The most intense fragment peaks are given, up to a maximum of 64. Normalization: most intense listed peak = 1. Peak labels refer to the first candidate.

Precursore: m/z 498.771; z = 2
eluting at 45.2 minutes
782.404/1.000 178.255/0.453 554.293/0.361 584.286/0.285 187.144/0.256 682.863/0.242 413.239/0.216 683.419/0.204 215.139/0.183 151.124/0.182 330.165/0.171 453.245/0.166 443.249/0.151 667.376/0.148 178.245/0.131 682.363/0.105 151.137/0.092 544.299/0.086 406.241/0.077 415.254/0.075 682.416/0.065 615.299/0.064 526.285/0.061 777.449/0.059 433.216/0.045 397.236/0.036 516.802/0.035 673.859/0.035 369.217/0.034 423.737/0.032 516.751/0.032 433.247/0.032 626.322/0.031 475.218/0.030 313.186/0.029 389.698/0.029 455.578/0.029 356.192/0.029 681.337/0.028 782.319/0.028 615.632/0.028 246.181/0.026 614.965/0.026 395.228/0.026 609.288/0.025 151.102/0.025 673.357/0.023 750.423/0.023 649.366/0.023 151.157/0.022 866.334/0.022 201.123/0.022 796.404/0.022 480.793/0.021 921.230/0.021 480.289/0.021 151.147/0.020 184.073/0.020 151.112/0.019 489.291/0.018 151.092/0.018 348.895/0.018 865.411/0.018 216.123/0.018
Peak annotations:
y3: 356.192
y4: 453.245
y5: 554.293
y6: 667.376
y7: 782.404
b2: 215.139
b3: 330.165
b4: 443.249
b5: 544.299
y2-H2O: 201.123
y6-H2O: 649.366
b5-H2O: 526.285
a2: 187.144
a4: 415.254
Likeliest peptide: TLDITPHTV, firm
Modifications: none
Chemical formula: C44H73N11O15
Intensity explained: 47%
From protein: Fanconi anemia group D2 protein (FANCD2, Q9BXW9)
Residues: 847-855
Residues the ladder does not order: T1-L2, H7-V9

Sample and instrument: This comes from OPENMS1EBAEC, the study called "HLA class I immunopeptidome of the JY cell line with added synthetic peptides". Species sampled: Homo sapiens. Conditions of this sample: strain: JY cell line. Data were acquired on peptides that had not been treated with a protease. Fragmentation = CID.